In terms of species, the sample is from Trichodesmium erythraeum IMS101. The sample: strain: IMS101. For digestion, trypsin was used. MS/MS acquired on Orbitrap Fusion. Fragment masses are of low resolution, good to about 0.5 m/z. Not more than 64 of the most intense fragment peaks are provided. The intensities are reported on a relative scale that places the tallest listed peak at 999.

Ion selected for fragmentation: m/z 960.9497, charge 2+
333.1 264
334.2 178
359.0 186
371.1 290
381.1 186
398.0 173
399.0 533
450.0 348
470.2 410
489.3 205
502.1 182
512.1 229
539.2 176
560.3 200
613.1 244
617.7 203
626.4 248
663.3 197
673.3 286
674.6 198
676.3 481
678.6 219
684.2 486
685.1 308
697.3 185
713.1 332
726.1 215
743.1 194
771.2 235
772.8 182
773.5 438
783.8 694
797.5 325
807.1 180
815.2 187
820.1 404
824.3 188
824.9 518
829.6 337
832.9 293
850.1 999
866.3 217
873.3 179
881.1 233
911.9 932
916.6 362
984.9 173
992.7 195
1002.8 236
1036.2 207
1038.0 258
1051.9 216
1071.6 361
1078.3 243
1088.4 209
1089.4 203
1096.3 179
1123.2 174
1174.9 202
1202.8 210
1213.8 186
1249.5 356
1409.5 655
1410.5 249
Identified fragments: 333.1 [y_3] | 470.2 [y_4] | 684.2 [y_6] | 797.5 [y_7] | 1249.5 [y_10] | 1409.5 [y_11] | 399.0 [b_4] | 512.1 [b_5] | 381.1 [b_4-H2O] | 815.2 [b_7-NH3] | 371.1 [a_4] | 1096.3 [a_9] | 1410.5 [y_11 isotope]
Leading candidate: [Gln->pyro-Glu]-QSSLIC[Carbamidomethyl]C[Carbamidomethyl]EYITLHGTR (99%)
Intensity explained: 23%
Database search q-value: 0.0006
Organism: Trichodesmium erythraeum